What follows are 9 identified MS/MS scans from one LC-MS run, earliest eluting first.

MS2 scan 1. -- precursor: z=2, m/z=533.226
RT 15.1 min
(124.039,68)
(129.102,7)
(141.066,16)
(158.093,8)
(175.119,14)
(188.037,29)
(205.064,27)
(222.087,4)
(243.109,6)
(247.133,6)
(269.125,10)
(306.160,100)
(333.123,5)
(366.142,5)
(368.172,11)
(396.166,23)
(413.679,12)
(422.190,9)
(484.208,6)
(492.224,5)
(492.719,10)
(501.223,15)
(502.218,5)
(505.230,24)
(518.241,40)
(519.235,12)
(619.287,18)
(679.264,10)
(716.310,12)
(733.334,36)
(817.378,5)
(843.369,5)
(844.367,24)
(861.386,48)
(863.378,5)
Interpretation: GM(ox)QNTPDMR
Match confidence: 0.99
Interpreted peaks:
- 306.16: y2
- 861.39: y7
- 518.24: y4
- 733.33: y6
- 205.06: b2
- 844.37: y7-NH3
- 619.29: y5
- 141.07: b2-CH4SO
- 175.12: y1
- 716.31: y6-NH3
- 269.13: b3-CH4SO
- 422.19: y7-H2O++
- 158.09: y1-NH3
- 243.11: internal-QN
- 333.12: b3

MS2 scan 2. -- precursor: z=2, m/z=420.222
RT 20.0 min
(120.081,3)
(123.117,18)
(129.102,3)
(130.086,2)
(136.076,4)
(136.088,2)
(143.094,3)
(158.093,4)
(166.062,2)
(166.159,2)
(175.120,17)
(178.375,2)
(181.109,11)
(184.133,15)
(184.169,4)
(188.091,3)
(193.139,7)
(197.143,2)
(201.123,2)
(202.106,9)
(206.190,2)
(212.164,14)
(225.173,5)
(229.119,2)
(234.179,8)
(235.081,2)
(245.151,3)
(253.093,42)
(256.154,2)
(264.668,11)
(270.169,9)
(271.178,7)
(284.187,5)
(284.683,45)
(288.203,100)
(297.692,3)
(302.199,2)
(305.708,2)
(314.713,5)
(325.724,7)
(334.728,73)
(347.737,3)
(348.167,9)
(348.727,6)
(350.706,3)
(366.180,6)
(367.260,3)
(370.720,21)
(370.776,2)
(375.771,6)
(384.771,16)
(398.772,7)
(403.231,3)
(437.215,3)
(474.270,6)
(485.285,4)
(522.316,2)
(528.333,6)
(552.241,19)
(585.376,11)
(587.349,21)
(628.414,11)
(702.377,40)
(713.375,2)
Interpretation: HDLADLR
Match confidence: 0.99
Interpreted peaks:
- 288.20: y2
- 253.09: b2
- 702.38: y6
- 587.35: y5
- 552.24: b5
- 175.12: y1
- 348.17: b3-H2O
- 271.18: y2-NH3
- 474.27: y4
- 366.18: b3
- 158.09: y1-NH3
- 437.22: b4
- 403.23: y3
- 235.08: b2-H2O
- 229.12: y4-NH3++

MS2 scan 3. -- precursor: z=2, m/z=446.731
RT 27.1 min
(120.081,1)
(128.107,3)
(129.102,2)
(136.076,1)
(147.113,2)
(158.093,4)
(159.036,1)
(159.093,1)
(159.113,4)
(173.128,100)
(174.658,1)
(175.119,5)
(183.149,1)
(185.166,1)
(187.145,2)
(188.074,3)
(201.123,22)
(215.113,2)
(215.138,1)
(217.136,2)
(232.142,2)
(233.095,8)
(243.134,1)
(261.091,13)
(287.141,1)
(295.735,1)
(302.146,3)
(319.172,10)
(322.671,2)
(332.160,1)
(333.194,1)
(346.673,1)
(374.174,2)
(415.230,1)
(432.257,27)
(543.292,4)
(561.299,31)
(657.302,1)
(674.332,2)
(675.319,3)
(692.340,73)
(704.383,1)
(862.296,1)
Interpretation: SIMELSGR
Match confidence: 0.99
Interpreted peaks:
- 173.13: a2
- 692.34: y6
- 561.30: y5
- 432.26: y4
- 201.12: b2
- 261.09: internal-ME
- 319.17: y3
- 233.10: internal-ME-CO
- 175.12: y1
- 543.29: y5-H2O
- 158.09: y1-NH3
- 302.15: y3-NH3
- 675.32: y6-NH3
- 215.11: y2-NH3
- 674.33: y6-H2O
- 374.17: internal-IME
- 232.14: y2
- 346.67: y6++
- 415.23: y4-NH3
- 243.13: internal-EL
- 215.14: internal-EL-CO

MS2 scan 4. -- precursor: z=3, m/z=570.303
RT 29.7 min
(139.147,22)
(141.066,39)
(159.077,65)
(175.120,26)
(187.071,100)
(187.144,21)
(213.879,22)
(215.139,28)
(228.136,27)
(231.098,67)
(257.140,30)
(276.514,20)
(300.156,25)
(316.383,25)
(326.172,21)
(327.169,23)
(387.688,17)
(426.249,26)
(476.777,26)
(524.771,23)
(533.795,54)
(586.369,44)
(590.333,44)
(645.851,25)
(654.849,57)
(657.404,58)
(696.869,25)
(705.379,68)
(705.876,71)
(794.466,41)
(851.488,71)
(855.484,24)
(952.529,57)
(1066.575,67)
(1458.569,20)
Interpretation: GEITEINTGHAGQLLR
Match confidence: 0.99
Interpreted peaks:
- 187.07: b2
- 851.49: y8
- 705.88: y13++ isotope
- 705.38: y13++
- 231.10: internal-TE
- 1066.58: y10
- 159.08: a2
- 657.40: y6
- 654.85: y12++
- 952.53: y9
- 533.80: y10++
- 586.37: y5
- 590.33: y11++
- 794.47: y7
- 215.14: internal-IT
- 228.14: internal-IN
- 476.78: y9++
- 426.25: y8++
- 175.12: y1
- 645.85: y12-H2O++
- 300.16: b3
- 696.87: y13-NH3++
- 187.14: internal-IT-CO

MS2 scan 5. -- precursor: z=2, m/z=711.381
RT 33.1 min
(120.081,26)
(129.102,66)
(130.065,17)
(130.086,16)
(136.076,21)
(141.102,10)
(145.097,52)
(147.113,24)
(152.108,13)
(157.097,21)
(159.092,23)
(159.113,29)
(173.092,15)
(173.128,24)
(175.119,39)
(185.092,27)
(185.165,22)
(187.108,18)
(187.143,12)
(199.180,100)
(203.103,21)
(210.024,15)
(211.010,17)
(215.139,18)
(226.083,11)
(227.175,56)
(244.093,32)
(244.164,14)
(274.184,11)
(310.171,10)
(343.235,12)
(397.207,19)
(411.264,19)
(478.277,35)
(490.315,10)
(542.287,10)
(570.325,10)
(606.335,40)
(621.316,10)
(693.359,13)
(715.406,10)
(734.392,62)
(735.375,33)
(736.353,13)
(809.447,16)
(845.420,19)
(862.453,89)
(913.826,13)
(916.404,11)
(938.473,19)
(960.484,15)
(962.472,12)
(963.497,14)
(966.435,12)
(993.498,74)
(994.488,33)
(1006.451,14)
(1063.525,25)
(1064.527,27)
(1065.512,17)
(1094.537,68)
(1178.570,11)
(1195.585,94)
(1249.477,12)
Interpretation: LLTTMQQQGFVR
Match confidence: 0.99
Interpreted peaks:
- 199.18: a2
- 1195.59: y10
- 862.45: y7
- 993.50: y8
- 1094.54: y9
- 734.39: y6
- 227.18: b2
- 606.34: y5
- 175.12: y1
- 478.28: y4
- 185.09: internal-TT-H2O
- 120.08: immonium F
- 203.10: internal-TT
- 845.42: y7-NH3
- 411.26: b4-H2O
- 215.14: internal-LT
- 187.14: internal-LT-CO
- 1178.57: y10-NH3
- 274.18: y2

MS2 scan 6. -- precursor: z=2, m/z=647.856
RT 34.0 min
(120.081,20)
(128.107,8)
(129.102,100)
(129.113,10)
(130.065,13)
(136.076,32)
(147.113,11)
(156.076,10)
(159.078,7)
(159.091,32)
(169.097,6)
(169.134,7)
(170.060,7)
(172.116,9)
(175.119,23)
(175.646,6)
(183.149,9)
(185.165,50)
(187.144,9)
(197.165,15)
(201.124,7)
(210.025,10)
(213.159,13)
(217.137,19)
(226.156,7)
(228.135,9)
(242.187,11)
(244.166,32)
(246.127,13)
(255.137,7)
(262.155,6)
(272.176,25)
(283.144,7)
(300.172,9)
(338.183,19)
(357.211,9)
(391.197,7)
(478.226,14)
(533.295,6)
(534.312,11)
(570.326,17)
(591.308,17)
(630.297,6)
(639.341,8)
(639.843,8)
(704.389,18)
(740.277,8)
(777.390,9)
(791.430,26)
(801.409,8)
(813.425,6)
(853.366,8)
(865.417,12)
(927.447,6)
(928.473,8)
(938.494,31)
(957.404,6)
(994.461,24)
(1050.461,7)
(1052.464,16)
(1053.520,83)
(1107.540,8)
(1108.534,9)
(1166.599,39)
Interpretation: KIDFSLISSER
Match confidence: 0.99
Interpreted peaks:
- 1053.52: y9
- 1166.60: y10
- 938.49: y8
- 791.43: y7
- 175.12: y1
- 120.08: immonium F
- 704.39: b6
- 591.31: b5
- 478.23: y4
- 242.19: b2
- 129.11: immonium R
- 357.21: b3
- 639.84: parent-NH3++ isotope
- 639.34: parent-NH3++
- 391.20: y3

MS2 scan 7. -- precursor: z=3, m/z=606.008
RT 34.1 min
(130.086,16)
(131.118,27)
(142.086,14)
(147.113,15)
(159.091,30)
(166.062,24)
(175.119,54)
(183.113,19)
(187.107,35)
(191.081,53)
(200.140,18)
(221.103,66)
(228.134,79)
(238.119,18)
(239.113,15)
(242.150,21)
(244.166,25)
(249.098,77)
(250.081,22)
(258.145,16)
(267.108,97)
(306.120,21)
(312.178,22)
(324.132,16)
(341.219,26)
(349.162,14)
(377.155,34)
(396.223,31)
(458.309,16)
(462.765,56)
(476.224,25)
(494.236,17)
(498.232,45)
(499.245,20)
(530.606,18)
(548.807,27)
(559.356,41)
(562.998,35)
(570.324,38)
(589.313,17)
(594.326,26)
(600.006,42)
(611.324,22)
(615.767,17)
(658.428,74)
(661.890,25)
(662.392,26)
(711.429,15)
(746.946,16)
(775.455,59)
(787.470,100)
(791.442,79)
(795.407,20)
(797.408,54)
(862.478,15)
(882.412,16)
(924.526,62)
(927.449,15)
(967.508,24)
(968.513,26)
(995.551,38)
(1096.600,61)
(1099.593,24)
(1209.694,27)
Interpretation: EHGAVILTAHEVTGLIR
Match confidence: 0.99
Interpreted peaks:
- 787.47: y7
- 267.11: b2
- 228.13: internal-GAV
- 249.10: b2-H2O
- 658.43: y6
- 924.53: y8
- 1096.60: y10
- 775.46: y15++
- 462.77: y8++
- 175.12: y1
- 600.01: parent-H2O+++
- 559.36: y5
- 995.55: y9
- 377.16: b4-H2O
- 1209.69: y11
- 548.81: y10++
- 341.22: internal-GAVI
- 662.39: y12++ isotope
- 476.22: b5-H2O
- 661.89: y12++
- 306.12: b3-H2O
- 589.31: b6-H2O
- 494.24: b5
- 258.15: internal-VTG
- 324.13: b3
- 458.31: y4
- 746.95: y14++
- 711.43: y13++
- 239.11: a2

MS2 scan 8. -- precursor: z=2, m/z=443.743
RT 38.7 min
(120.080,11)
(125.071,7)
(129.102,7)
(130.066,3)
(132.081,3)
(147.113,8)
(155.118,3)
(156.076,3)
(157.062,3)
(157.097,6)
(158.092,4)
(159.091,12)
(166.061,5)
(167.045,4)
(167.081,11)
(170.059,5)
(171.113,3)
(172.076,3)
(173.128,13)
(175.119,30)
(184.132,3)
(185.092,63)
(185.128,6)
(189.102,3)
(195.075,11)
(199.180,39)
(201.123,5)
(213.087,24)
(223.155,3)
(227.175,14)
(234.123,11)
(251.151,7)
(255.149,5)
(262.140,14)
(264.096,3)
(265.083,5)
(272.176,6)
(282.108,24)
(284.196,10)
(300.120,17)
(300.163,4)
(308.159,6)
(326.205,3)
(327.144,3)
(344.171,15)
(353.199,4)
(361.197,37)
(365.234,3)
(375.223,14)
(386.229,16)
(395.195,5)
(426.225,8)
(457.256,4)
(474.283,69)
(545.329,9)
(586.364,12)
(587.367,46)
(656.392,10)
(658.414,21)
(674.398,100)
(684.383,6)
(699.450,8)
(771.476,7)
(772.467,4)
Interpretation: DPSLIWR
Match confidence: 0.99
Interpreted peaks:
- 674.40: y5
- 474.28: y3
- 185.09: a2
- 587.37: y4
- 199.18: internal-LI-CO
- 361.20: y2
- 175.12: y1
- 282.11: b3-H2O
- 213.09: b2
- 300.12: b3
- 386.23: y6++
- 344.17: y2-NH3
- 227.18: internal-LI
- 173.13: internal-SL-CO
- 159.09: immonium W
- 195.08: b2-H2O
- 656.39: y5-H2O
- 201.12: internal-SL
- 395.20: b4-H2O
- 457.26: y3-NH3
- 158.09: y1-NH3

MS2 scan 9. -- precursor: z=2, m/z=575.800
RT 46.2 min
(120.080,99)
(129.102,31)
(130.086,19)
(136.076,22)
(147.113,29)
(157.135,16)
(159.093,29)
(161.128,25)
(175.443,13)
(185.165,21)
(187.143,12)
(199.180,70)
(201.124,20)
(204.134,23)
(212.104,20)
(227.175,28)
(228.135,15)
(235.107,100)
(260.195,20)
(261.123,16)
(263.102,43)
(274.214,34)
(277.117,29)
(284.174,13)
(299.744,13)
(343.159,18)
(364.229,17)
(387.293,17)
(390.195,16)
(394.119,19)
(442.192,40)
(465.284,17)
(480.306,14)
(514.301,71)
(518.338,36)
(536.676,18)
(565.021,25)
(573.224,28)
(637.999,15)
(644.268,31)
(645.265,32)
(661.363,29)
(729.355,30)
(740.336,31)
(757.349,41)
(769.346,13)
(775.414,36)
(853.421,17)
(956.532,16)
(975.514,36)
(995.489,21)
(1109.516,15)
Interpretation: DFINFPNVGK
Match confidence: 0.99
Interpreted peaks:
- 235.11: a2
- 120.08: immonium F
- 514.30: y5
- 263.10: b2
- 775.41: y7
- 129.10: y1-H2O
- 147.11: y1
- 661.36: y6
- 204.13: y2
- 130.09: y1-NH3

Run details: Species listed for the study: Escherichia coli and Saccharomyces cerevisiae. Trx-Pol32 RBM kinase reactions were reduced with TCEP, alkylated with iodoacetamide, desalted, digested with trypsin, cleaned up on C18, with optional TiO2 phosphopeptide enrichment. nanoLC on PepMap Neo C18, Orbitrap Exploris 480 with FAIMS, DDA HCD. Conditions of this sample: material: recombinant Trx-Pol32 RBM (aa 248-264) fusion protein expressed in E. coli; treatment: in vitro kinase reaction with TAP-tagged Cdc7. Proteins were subjected to digestion with trypsin. The spectra come from Orbitrap Exploris 480, and fragmentation was by HCD.